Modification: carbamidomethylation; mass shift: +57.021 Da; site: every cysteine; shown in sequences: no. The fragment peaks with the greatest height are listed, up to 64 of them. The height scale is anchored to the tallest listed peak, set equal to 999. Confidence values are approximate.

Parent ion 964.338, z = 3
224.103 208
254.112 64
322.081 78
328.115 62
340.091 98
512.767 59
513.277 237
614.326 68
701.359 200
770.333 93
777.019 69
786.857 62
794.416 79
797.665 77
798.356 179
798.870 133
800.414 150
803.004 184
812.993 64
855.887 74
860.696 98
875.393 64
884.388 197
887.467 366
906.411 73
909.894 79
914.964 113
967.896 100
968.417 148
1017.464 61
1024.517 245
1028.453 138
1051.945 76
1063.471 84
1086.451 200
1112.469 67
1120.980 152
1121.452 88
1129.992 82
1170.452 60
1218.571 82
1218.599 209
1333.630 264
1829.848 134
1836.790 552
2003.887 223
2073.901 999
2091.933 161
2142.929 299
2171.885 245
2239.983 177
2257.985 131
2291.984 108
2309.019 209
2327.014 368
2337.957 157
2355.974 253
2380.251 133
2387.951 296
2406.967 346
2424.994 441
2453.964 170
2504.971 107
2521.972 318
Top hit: ATS[Phospho]PS[Phospho]S[Phospho]SVS[Phospho]GDFDDGHHSVSTPGPSR
Match confidence: 25%
Could also be: AT[Phospho]SPSS[Phospho]S[Phospho]VS[Phospho]GDFDDGHHSVSTPGPSR (20%); AT[Phospho]S[Phospho]PSS[Phospho]SVS[Phospho]GDFDDGHHSVSTPGPSR (15%); AT[Phospho]S[Phospho]PS[Phospho]SSVS[Phospho]GDFDDGHHSVSTPGPSR (15%); something else (25%)
Observed mass: 2889.992 Da
Matched peaks (first sequence): y5 at 513.277; y6 at 614.326; y7 at 701.359; y8 at 800.414; y9 at 887.467; y10 at 1024.517; y10++ at 512.767; y12 at 1218.599; y13 at 1333.630; y15++ at 798.356; y16++ at 855.887; y17++ at 884.388; y18++ at 967.896; b3 at 340.091; y17-H2O++ at 875.393; y18-H3PO4 at 1836.790; y19-H3PO4++ at 968.417; y20-H2O++ at 1051.945; y23-H3PO4 at 2453.964; b3-H2O at 322.081

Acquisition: Material from Homo sapiens was analysed. Proteins were subjected to digestion with trypsin. Instrument: Q Exactive HF-X. Charge deconvolution was applied to those fragments whose charge was readable.